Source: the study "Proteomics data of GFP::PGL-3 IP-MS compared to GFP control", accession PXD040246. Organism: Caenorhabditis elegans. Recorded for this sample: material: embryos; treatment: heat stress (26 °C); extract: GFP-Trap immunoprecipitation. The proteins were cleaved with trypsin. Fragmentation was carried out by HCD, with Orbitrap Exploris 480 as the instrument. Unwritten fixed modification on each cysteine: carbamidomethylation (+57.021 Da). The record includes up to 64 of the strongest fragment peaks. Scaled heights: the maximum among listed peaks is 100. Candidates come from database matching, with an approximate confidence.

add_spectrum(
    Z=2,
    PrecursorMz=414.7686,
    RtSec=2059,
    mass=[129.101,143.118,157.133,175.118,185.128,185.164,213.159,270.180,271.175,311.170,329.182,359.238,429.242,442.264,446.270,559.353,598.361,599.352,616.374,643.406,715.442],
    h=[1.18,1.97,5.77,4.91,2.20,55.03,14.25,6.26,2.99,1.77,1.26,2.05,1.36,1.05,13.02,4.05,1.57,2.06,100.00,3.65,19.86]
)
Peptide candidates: {"IVGISAIR": "firm"}
Theoretical neutral mass: 827.5229 Da
Precursor error: -0.3 ppm
Matched intensity: 96%
Backbone bonds with an ion: 6 of 7
Species: Caenorhabditis elegans
Measured neutral mass: 827.523 Da
Order not shown by the fragments: A6-I7
Assigned peaks: 157.133 -> internal AI-28; 175.118 -> y1; 185.128 -> internal AI; 185.164 -> a2; 213.159 -> b2; 270.180 -> b3; 271.175 -> y2-17; 329.182 -> internal GISA; 359.238 -> y3; 429.242 -> y4-17; 446.270 -> y4; 559.353 -> y5; 598.361 -> y6-18; 599.352 -> y6-17; 616.374 -> y6; 715.442 -> y7